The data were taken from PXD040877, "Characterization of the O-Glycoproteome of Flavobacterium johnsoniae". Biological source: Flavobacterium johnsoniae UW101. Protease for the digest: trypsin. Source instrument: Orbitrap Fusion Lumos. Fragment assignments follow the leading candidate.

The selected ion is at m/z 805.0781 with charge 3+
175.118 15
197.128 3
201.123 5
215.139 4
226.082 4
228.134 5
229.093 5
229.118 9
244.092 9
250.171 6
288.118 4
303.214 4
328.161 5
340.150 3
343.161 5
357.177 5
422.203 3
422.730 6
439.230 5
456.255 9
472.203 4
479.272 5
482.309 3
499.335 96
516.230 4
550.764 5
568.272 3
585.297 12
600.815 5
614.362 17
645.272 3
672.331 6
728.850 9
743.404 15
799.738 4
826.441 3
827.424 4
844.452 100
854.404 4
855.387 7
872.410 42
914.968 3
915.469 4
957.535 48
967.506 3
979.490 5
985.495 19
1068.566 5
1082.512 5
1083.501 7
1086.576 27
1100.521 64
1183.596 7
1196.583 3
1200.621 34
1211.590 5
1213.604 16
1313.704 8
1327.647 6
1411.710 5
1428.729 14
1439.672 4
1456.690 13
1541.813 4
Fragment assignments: 175.118 y1, 197.128 internal PV, 201.123 internal VE-CO, 215.139 internal IT, 226.082 internal NE-H2O, 228.134 internal LN, 229.093 internal NN, 229.118 internal VE, 244.092 internal NE, 250.171 y4^2, 288.118 internal ESA, 303.214 y2, 328.161 internal NNV, 343.161 internal NVE, 357.177 internal LNE, 422.730 y7^2, 439.230 b4-NH3, 456.255 b4, 472.203 internal DLNE, 479.272 y8^2, 482.309 y4-NH3, 499.335 y4, 550.764 b10^2, 568.272 b5-NH3, 585.297 b5, 600.815 y10^2, 614.362 y5, 672.331 b6, 728.850 b13^2, 743.404 y6, 826.441 y7-H2O, 827.424 y7-NH3, 844.452 y7, 854.404 b8-H2O, 855.387 b8-NH3, 872.410 b8, 914.968 y16^2, 915.469 y16^2 iso1, 957.535 y8, 979.490 y17^2, 985.495 b9, 1068.566 y9-H2O, 1082.512 b10-H2O, 1083.501 b10-NH3, 1086.576 y9, 1100.521 b10, 1183.596 y10-NH3, 1196.583 b11-NH3, 1200.621 y10, 1213.604 b11, 1313.704 y11, 1327.647 b12, 1411.710 y12-NH3, 1428.729 y12, 1439.672 b13-NH3, 1456.690 b13, 1541.813 y13
Leading candidate: KNNVESAEIDLNEITEDPVKR
Confidence in the match: confident, 99%
Modifications: none; Molecular formula: C101H169N29O39; Calculated monoisotopic mass: 2412.2132 Da; Error: -0.3 ppm; Intensity explained: 97%; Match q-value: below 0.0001; Protein: Candidate alpha,alpha-trehalase Glycoside hydrolase family 37 (Fjoh_1262, A5FKH1); Measured neutral mass: 2412.212 Da